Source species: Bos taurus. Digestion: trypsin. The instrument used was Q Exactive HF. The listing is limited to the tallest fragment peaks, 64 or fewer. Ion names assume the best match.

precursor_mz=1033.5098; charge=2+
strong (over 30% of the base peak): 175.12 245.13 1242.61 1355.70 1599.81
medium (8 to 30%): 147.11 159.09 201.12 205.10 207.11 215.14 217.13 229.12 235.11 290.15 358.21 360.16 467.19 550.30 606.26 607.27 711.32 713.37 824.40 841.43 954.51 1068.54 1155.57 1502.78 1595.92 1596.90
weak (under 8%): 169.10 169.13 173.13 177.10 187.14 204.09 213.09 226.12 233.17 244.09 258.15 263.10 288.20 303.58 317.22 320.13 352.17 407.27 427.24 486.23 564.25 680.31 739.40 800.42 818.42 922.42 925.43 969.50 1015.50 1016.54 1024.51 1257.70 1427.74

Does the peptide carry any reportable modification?
No, none to report.

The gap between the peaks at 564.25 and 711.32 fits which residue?
The gap comes to 147.07. The residue that fits is phenylalanine (F), residue mass 147.07.

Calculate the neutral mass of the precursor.
A neutral mass of 2065.005 Da follows from (m/z − 1.00728) × 2.

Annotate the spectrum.
175.12: y1+, 290.15: y2+, 550.30: y4+, 713.37: y5+, 841.43: y6+, 954.51: y7+, 1068.54: y8+, 1155.57: y9+, 1242.61: y10+, 1355.70: y11+, 1502.78: y12+, 1599.81: y13+, 800.42: y13++, 205.10: b2+, 352.17: b3+, 467.19: b4+, 564.25: b5+, 711.32: b6+, 824.40: b7+, 177.10: a2+, 1024.51: parent-H2O++, 173.13: int. IS-CO, 201.12: int. IS, 213.09: int. DP, 217.13: int. PF-CO, 229.12: int. LD, 235.11: int. FD-CO, 245.13: int. PF, 263.10: int. FD, 320.13: int. GFD, 358.21: int. PFI, 360.16: int. FDP

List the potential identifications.
FGFDPFISSNIQYFLDR
Confidence: 0.90
Not ruled out: none

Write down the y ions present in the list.
y1, y2, y4, y5, y6, y7, y8, y9, y10, y11, y12 and y13.

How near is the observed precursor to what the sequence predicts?
Calc. m/z 1033.5045, error +5.1 ppm.

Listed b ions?
b2, b3, b4, b5, b6 and b7.

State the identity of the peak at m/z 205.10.
m/z 205.10 is b2+: the first 2 residues (FG), charge 1+.